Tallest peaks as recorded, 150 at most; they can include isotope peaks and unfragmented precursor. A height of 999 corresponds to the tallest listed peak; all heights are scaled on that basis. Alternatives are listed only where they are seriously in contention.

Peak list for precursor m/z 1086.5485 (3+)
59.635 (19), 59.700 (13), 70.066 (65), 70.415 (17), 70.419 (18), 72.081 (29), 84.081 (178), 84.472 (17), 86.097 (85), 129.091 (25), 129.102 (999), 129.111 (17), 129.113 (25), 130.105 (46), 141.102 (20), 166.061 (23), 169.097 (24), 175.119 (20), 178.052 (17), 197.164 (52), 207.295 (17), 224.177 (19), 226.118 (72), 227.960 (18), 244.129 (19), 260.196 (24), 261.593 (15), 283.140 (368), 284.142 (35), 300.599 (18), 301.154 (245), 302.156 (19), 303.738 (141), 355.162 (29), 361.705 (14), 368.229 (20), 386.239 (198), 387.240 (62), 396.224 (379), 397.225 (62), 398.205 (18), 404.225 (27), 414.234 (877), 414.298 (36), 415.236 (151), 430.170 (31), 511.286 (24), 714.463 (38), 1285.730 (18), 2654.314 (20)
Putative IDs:
- GDKIPAGEYDVVIEAVGRPETQESAIEASAR	0.60
- something else	0.40
Observed mass: 3256.624 Da
Matched peaks: 175.119 [y(1)], 404.225 [y(4)], 301.154 [b(3)], 414.234 [b(4)], 511.286 [b(5)], 283.140 [b(3)-H2O], 396.224 [b(4)-H2O], 386.239 [a(4)], 141.102 [internal PA-CO], 169.097 [internal PA], 226.118 [internal PAG], 244.129 [internal DK], 355.162 [internal PAGE], 70.066 [imm. P], 72.081 [imm. V], 84.081 [imm. K-NH3], 86.097 [imm. L/I], 129.113 [imm. R], 284.142 [b(3)-H2O 13C], 302.156 [b(3) 13C], 387.240 [a(4) 13C], 397.225 [b(4)-H2O 13C], 415.236 [b(4) 13C]

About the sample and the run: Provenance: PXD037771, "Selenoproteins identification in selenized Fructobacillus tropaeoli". The sample material stems from Fructobacillus tropaeoli. Cell-free extract separated by SEC (Superdex 200) with ICP-MS detection of Se; main peak collected, reduced (DTT), alkylated (iodoacetamide), trypsin digested on filter; nanoLC C18 90 min gradient, Q Exactive HF MS/MS. Sample conditions: strain: CRL 2034; material: cell-free extract; medium: MRSf; time: 24 h growth; extract: size-exclusion chromatography selenium peak fraction, trypsin digest. Digest: trypsin. For these measurements the instrument was Q Exactive HF and fragmentation was done by HCD.